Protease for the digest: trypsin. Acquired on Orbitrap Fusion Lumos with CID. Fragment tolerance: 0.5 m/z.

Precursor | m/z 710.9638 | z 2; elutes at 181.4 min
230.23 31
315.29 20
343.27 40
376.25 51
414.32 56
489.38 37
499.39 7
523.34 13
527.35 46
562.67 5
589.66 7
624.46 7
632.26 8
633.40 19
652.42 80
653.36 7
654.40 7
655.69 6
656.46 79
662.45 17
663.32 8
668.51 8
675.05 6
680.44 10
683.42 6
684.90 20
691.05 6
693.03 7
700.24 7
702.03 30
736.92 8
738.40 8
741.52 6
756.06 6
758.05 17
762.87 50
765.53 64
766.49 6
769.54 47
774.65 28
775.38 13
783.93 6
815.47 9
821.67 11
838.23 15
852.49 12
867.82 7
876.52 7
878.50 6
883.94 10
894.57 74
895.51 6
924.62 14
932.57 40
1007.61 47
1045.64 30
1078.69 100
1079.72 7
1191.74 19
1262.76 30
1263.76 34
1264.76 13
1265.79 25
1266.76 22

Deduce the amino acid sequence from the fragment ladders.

A precursor at m/z 710.9638 with charge 2+ means a neutral mass of 1419.913 Da.

Series: y; read from: C-terminus; start: water plus a proton (19.018):
y1 376.25: +357.23 = K(+229.16)
y2 489.38: +113.13 = L/I
y3 652.42: +163.04 = Y
y4 765.53: +113.11 = L/I
y5 894.57: +129.04 = E
y6 1007.61: +113.04 = L/I
y7 1078.69: +71.08 = A
Whole peptide (MH+) minus the last y ion: 342.23 = L/I with the terminal +229.16

b ladder as read from the N-terminus, with a proton (1.007) as the base:
b1 343.27: +342.26 = L/I with the terminal +229.16
b2 414.32: +71.05 = A
b3 527.35: +113.03 = L/I
b4 656.46: +129.11 = E
b5 769.54: +113.08 = L/I
b6 932.57: +163.03 = Y
b7 1045.64: +113.07 = L/I
MH+ - H2O - last b ion: 357.27 = K(+229.16)

The assignment is [TMT6plex]-IAIEIYLK[TMT6plex], and calculation gives its mass as 1419.911 Da. Telling L from I takes more than these masses.

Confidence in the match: very strong, 99%
Ions assigned: 1078.69: y7, 652.42: y3, 656.46: b4, 894.57: y5, 765.53: y4, 414.32: b2, 376.25: y1, 769.54: b5, 1007.61: y6, 527.35: b3, 343.27: b1, 932.57: b6, 489.38: y2, 1045.64: b7, 702.03: precursor-H2O++, 315.29: a1, 876.52: y5-H2O, 653.36: y3 isotope, 499.39: a3, 1079.72: y7 isotope, 741.52: a5, 895.51: y5 isotope, 766.49: y4 isotope